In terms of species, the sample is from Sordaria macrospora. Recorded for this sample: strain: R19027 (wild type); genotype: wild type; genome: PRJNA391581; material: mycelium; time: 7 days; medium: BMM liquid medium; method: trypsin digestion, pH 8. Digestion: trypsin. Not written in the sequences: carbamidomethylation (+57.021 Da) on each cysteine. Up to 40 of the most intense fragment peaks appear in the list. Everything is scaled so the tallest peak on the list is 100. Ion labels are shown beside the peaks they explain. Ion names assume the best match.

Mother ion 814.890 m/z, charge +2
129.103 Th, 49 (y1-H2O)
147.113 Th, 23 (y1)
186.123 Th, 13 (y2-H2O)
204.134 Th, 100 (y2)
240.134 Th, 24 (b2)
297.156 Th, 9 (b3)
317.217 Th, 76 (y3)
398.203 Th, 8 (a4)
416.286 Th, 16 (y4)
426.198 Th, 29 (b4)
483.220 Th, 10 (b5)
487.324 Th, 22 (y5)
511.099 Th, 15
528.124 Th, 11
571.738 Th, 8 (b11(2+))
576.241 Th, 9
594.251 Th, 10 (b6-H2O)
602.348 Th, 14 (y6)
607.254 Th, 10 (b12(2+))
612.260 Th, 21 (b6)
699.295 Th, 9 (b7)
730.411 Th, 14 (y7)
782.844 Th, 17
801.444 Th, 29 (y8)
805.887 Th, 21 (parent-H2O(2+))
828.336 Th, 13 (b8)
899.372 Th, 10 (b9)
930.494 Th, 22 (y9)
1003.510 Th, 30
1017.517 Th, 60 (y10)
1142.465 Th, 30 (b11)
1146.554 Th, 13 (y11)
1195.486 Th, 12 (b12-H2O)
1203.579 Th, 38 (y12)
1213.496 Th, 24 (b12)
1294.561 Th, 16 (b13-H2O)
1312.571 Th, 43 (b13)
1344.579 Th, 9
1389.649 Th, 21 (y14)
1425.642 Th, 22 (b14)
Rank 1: (pyro)-QKGEGESEAQDAVIGK [secure, 99%]
Mods: cyclisation to pyroglutamate on the N-terminus
Calculated monoisotopic mass: 1627.7689 Da
Bonds covered: 14 of 15
Protein: Uncharacterized protein (SMACR_02412, A0A8S8ZGS2)
Protein positions: 170-185
Protein's organism: Sordaria macrospora
Observed mass: 1627.765 Da
Order not fixed by the main ion series: Q1-K2